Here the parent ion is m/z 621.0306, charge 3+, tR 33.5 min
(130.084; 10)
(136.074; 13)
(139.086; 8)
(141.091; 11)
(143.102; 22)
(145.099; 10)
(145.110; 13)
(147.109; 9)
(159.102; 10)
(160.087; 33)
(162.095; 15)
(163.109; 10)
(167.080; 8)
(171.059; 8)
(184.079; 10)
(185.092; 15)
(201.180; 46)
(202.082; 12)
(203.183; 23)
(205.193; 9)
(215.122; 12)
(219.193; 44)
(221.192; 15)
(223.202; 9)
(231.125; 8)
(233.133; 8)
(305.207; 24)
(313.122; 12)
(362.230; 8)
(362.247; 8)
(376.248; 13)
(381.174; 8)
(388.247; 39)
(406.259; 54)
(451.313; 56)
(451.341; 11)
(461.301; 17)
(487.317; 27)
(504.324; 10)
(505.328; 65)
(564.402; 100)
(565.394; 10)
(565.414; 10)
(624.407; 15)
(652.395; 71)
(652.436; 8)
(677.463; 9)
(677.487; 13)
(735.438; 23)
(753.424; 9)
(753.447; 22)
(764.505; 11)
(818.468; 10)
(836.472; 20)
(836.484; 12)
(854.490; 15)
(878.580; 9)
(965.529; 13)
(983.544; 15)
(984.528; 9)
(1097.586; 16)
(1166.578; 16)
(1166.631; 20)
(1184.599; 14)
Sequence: (itraq8)-TVFTTENSILK(itraq8) 99%
Calculated mass: 1860.0818 Da
Bond coverage: 10 of 10
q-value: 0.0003
Protein match: CTP synthase 2 (Ctps2, P70303)
Location: 455-465
Species: Mus musculus
Measured neutral mass: 1860.070 Da
Residues the ladder does not order: none
Fragment annotation: int. NS 202.082, b_1 406.259, y_1 451.313, b_2-H2O 487.317, b_2 505.328, y_2 564.402, a_3 624.407, b_3 652.395, y_3 677.487, b_4-H2O 735.438, b_4 753.447, y_4 764.505, b_5-H2O 836.484, b_5 854.490, b_6-H2O 965.529, b_6 983.544, b_7 1097.586, b_8-H2O 1166.578, b_8 1184.599

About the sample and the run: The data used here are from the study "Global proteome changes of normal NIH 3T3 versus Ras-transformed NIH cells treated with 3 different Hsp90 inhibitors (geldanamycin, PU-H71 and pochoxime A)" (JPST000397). Derived from Mus musculus. Experimental condition: material: cultured fibroblast cells; time: 24 h treatment; medium: DMEM with 10% fetal bovine serum; mixed in run: normal NIH-3T3 and Ras-transformed NIH-3T3 cells treated with vehicle (DMSO), geldanamycin, PU-H71 or pochoxime A. Peptides were generated by digestion with trypsin. The mass spectrometer used for acquisition was TripleTOF 5600.